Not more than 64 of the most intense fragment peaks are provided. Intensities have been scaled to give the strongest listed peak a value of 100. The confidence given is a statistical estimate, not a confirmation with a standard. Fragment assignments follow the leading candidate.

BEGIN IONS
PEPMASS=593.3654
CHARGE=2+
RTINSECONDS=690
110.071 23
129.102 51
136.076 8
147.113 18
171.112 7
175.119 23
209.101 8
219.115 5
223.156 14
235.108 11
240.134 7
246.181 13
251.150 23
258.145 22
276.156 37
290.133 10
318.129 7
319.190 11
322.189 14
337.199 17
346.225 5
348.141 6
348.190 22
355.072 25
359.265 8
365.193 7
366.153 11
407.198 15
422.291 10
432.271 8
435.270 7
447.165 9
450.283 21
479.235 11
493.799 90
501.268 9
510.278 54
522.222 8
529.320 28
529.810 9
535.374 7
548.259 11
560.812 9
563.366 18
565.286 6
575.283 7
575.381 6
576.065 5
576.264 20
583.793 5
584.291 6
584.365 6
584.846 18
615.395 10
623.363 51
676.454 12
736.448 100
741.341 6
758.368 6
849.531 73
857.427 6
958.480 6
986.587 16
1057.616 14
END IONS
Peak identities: Imm-H 110.071, y1 175.119, internal AH 209.101, internal HL-CO 223.156, internal HL 251.150, b3-H2O 319.190, internal AHL 322.189, b3 337.199, a4 422.291, b4-H2O 432.271, internal AHLI 435.270, b4 450.283, y8^2 493.799, y4 510.278, y9^2 529.320, a5 535.374, b5 563.366, precursor-H2O^2 584.365, precursor-NH3^2 584.846, y5 623.363, b6 676.454, y6 736.448, y7 849.531, y8 986.587, y9 1057.616
Call: KAHLILPTHR
Est. probability: 99%
Formula: C54H92N18O12 | Error: +1.7 ppm | Share of listed intensity explained: 60% | Bond coverage: 7 of 9 | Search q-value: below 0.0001 | Order not shown by the fragments: P7-H9

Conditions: The study covers Cellulophaga lytica and Pseudosulfitobacter pseudonitzschiae. Experimental condition: material: cells from agar colonies; medium: RMAR agar (1.2% agar). Cleavage enzyme: trypsin. Recorded with HCD fragmentation (instrument: Orbitrap Exploris 480).